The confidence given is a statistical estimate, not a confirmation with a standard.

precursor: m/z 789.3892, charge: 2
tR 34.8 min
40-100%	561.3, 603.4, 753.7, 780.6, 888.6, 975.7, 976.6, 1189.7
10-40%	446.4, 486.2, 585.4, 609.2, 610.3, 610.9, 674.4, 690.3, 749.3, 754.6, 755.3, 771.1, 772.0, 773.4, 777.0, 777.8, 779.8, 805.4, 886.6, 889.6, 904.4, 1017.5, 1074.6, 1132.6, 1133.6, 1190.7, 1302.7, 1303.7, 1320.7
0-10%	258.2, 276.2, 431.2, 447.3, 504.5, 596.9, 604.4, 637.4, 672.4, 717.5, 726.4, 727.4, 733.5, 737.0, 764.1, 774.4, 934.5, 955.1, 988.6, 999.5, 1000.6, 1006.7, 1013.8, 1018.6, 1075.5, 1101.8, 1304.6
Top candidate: GSLMDVSDVIDGIEK - very strong, 99%
PTMs: none; Elemental formula: C66H112N16O26S; Bond coverage: 11 of 14; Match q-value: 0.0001; Measured neutral mass: 1576.764 Da; Order taken from the database: G1-S2, G12-I13, E14-K15
Assignments: {"975.7": "y9", "780.6": "parent-H2O(2+)", "603.4": "b6", "976.6": "y9 M+1", "1189.7": "y11", "888.6": "y8", "561.3": "y5", "690.3": "b7", "674.4": "y6", "446.4": "y4", "889.6": "y8 M+1", "1302.7": "b13", "1320.7": "y12", "1074.6": "y10", "1190.7": "y11 M+1", "773.4": "y7", "1017.5": "b10", "1132.6": "b11", "585.4": "b6-H2O", "805.4": "b8", "904.4": "b9", "486.2": "b5-H2O", "999.5": "b10-H2O", "276.2": "y2", "717.5": "y13(2+)", "1075.5": "y10 M+1", "258.2": "b3", "1018.6": "b10 M+1", "774.4": "y7 M+1", "1000.6": "b10-H2O M+1", "672.4": "b7-H2O", "604.4": "b6 M+1", "447.3": "y4 M+1"}

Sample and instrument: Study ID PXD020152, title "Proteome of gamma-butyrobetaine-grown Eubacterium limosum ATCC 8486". The origin of the sample is Eubacterium limosum. Conditions of this sample: strain: ATCC 8486; genome: CP019962.1; material: cells; treatment: gamma-butyrobetaine as growth substrate; dose: 50 mM; medium: defined anaerobic low salt medium. The protein sample was treated with trypsin for digestion. Spectrometer: Orbitrap Fusion. Fragment masses are of low resolution, good to about 0.5 m/z.